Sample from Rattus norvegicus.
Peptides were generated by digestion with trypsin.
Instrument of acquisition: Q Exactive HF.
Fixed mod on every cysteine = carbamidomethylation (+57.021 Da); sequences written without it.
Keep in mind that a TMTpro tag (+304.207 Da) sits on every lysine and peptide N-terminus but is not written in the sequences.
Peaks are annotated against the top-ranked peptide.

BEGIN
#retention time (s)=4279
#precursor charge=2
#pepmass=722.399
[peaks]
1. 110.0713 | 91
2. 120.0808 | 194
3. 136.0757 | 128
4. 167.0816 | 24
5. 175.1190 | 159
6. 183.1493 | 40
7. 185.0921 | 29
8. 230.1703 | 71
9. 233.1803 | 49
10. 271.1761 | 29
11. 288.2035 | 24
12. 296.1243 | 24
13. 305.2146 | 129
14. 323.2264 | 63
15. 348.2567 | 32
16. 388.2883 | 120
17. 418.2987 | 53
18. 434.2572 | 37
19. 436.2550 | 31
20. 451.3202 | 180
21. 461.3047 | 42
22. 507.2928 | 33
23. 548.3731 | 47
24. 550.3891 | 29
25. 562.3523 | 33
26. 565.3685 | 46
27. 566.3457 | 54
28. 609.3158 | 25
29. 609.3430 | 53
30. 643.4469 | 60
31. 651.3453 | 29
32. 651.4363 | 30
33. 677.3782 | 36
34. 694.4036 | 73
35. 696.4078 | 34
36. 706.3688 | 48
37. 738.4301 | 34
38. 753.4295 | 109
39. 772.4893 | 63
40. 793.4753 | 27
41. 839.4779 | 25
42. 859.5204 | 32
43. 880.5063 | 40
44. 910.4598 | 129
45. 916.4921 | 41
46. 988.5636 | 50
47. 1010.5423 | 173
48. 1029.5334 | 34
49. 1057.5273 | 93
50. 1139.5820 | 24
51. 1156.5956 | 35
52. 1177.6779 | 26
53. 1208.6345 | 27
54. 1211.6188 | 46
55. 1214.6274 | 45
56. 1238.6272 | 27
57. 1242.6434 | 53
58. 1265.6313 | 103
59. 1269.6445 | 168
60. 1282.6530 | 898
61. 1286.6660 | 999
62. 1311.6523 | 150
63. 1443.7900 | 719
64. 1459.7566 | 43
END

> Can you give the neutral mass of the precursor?
Using (m/z − 1.00728) × 2, the mass is 1442.783 Da.

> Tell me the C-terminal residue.
Arginine, written R.

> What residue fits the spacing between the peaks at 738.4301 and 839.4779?
The difference is 101.0478, which corresponds to threonine (T), residue mass 101.0477.

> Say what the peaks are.
120.0808 → Imm-F
175.1190 → y1
271.1761 → y2-NH3
288.2035 → y2
305.2146 → cleaved tag
434.2572 → b1
706.3688 → b4
738.4301 → y6
839.4779 → y7
910.4598 → b6
1010.5423 → y9
1029.5334 → a7
1057.5273 → b7
1156.5956 → b8
1443.7900 → prec

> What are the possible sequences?
EGNTFGFVIR, probability 0.99

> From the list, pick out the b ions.
b1, b4, b6, b7 and b8.

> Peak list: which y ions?
y1, y2, y6, y7 and y9.

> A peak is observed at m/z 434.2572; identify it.
For m/z 434.2572, the assignment is b1: the first residue (E), charge 1+.